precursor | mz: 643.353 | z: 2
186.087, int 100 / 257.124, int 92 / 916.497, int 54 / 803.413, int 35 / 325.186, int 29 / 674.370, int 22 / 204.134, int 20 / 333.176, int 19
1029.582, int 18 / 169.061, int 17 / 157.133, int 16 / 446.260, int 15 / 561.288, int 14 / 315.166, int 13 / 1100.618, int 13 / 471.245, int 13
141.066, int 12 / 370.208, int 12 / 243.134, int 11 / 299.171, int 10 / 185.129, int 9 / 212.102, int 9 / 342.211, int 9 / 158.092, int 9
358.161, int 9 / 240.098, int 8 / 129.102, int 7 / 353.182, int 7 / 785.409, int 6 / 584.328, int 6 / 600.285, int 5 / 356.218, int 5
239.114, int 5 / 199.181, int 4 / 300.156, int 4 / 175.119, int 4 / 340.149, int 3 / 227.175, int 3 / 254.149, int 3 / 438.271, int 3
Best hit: ANALLELDIEGK (confident)
PTMs: none; Formula: C56H96N14O20; Monoisotopic mass: 1284.6925 Da; Matched intensity: 89%; Backbone bonds with an ion: 9 of 11; Observed mass: 1284.691 Da; Residues whose order the peaks leave open: A1-N2, G11-K12
Peak labels:
y1-18	129.102
int. AL-28	157.133
a2	158.092
b2-17	169.061
int. AL	185.129
b2	186.087
int. LL-28	199.181
y2	204.134
int. LL	227.175
b3-18	239.114
b3-17	240.098
int. LE	243.134
b3	257.124
int. NAL	299.171
int. IEG	300.156
y3-18	315.166
y3	333.176
int. ELD-18	340.149
a4	342.211
b4-17	353.182
int. LLE	356.218
int. ELD	358.161
b4	370.208
y4	446.260
int. LELD	471.245
y5	561.288
y6	674.370
y7-18	785.409
y7	803.413
y8	916.497
y9	1029.582
y10	1100.618

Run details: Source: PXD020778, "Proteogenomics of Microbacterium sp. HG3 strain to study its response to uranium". Source organism: Microbacterium sp. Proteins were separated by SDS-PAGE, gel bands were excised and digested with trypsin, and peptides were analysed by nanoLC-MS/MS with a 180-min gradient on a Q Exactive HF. Conditions of this sample: strain: HG3. Proteins were proteolysed with trypsin. Tandem mass spectra were obtained on Q Exactive HF.